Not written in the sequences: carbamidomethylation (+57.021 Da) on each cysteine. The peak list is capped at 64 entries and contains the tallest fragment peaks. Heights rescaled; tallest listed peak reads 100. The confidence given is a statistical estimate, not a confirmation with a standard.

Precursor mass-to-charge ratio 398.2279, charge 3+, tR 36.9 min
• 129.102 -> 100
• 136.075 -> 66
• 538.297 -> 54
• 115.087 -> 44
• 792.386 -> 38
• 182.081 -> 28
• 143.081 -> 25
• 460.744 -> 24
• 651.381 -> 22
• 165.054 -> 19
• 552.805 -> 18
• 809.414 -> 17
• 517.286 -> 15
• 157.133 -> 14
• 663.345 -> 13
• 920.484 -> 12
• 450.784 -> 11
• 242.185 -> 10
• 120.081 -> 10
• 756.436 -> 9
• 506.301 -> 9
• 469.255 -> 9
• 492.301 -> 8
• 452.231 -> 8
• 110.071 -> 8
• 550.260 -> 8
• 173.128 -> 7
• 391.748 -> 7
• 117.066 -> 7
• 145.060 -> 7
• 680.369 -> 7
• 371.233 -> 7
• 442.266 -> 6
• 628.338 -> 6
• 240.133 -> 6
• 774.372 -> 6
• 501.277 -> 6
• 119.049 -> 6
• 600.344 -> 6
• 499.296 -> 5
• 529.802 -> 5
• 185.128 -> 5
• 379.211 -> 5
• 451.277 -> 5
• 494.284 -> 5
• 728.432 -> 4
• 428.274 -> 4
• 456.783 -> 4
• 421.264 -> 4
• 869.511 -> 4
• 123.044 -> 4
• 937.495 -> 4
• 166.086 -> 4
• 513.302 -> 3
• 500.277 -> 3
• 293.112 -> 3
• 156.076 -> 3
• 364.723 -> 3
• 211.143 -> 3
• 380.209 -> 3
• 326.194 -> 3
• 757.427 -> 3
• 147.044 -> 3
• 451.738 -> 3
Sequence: AALKEIRTQY, 0.99
Precursor mass error: +0.6 ppm | Matched intensity: 50% | Bonds covered: 7 of 9 | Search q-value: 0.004 | Protein: Glial fibrillary acidic protein (GFAP, P14136) | Taxon: Homo sapiens
Peak annotations:
- 115.087: a2
- 136.075: imm. Y
- 143.081: b2
- 157.133: AL-CO internal
- 182.081: y1
- 185.128: AL internal
- 242.185: LK internal
- 293.112: y2-NH3
- 391.748: b7++
- 442.266: b8++
- 460.744: y7-NH3++
- 469.255: y7++
- 499.296: IRTQ internal
- 506.301: b9++
- 513.302: b5
- 517.286: y8-NH3++
- 550.260: y4-NH3
- 552.805: y9-NH3++
- 663.345: y5-NH3
- 680.369: y5
- 792.386: y6-NH3
- 809.414: y6
- 920.484: y7-NH3
- 937.495: y7

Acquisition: The sample was obtained from Homo sapiens. Conditions of this sample: material: prefrontal cortex, sarkosyl-insoluble filament extract; clinical group: FTLD-TDP type C; extract: sarkosyl-insoluble, chymotrypsin digest; fraction: 3. Proteins were cut into peptides with chymotrypsin. Instrument used: Q Exactive Plus. Fragmentation used: HCD.